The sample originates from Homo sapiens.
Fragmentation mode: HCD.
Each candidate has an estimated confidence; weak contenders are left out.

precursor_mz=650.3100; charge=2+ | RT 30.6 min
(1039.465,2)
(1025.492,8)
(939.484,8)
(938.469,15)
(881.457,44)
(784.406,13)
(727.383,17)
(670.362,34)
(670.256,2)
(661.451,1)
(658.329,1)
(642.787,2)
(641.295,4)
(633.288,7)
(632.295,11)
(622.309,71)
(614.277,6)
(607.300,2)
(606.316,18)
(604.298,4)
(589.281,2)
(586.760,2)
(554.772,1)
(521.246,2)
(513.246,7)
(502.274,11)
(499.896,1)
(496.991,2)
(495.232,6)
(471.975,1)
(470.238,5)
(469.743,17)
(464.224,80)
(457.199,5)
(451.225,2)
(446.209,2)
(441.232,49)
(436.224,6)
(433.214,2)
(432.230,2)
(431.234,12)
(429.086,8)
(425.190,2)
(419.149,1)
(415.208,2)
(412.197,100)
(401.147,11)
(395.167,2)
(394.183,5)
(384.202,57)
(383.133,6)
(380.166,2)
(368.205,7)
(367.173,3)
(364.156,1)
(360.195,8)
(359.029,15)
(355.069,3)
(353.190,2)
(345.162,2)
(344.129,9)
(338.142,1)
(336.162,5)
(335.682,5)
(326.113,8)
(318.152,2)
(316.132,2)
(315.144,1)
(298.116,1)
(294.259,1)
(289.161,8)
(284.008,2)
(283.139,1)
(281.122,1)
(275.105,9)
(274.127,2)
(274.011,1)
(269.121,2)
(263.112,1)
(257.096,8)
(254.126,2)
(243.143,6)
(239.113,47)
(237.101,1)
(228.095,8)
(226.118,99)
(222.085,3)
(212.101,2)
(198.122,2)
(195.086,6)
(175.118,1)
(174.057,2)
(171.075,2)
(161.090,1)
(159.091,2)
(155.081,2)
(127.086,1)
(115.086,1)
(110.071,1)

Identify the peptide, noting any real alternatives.
(+42.01)-MTSGPGGPAAAAGGR [very strong]

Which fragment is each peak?
174.057 = b1, 175.118 = y1, 212.101 = int. GPG, 226.118 = int. GPA, 257.096 = b2-H2O, 269.121 = int. GPGG, 275.105 = b2, 283.139 = int. GGPA, 289.161 = y3, 335.682 = y8++, 344.129 = b3-H2O, 360.195 = y4, 401.147 = b4-H2O, 431.234 = y5, 441.232 = y11++, 451.225 = int. PGGPAA, 469.743 = y12++, 502.274 = y6, 554.772 = y14-H2O++, 641.295 = prec-H2O++, 670.362 = y8, 727.383 = y9, 784.406 = y10, 881.457 = y11, 938.469 = y12